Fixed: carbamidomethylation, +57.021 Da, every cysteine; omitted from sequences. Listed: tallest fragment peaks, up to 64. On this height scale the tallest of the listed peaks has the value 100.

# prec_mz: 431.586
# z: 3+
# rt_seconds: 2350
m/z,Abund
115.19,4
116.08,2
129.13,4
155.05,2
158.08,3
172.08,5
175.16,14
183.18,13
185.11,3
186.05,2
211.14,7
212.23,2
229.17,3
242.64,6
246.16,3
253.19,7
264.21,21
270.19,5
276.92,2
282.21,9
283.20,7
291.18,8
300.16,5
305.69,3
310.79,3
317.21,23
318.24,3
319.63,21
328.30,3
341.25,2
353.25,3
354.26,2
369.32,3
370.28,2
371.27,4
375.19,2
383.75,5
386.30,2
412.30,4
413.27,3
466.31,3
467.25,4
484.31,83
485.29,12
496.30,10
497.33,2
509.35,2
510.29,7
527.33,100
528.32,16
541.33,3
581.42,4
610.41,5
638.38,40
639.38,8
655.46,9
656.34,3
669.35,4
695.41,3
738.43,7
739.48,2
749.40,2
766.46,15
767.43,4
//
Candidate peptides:
  IRVDPGQPLAAR, probability 99%
Modifications: none
Elemental formula: C56H97N19O16
Bond coverage: 9 of 11
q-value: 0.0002
Precursor neutral mass: 1291.736 Da
Residues the ladder does not order: I1-R2, P8-L9
Assigned peaks: 175.16 -> y1; 246.16 -> y2; 317.21 -> y3; 527.33 -> y5; 264.21 -> y5++; 655.46 -> y6; 328.30 -> y6++; 270.19 -> b2; 369.32 -> b3; 484.31 -> b4; 291.18 -> b5++; 638.38 -> b6; 319.63 -> b6++; 766.46 -> b7; 383.75 -> b7++; 158.08 -> y1-NH3; 229.17 -> y2-NH3; 300.16 -> y3-NH3; 412.30 -> y4-H2O; 509.35 -> y5-H2O; 510.29 -> y5-NH3; 253.19 -> b2-NH3; 466.31 -> b4-H2O; 467.25 -> b4-NH3; 282.21 -> b5-H2O++; 485.29 -> b4 isotope; 528.32 -> y5 isotope; 639.38 -> b6 isotope; 656.34 -> y6 isotope; 767.43 -> b7 isotope

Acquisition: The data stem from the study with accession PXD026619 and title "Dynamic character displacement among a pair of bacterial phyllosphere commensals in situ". Species in the dataset: Rhizobium sp. Leaf68 and Sphingomonas sp. Leaf257. enzyme=trypsin. Precursors were fragmented using HCD; instrument: Orbitrap Fusion. Fragments were measured at unit resolution, so match them within 0.5 m/z.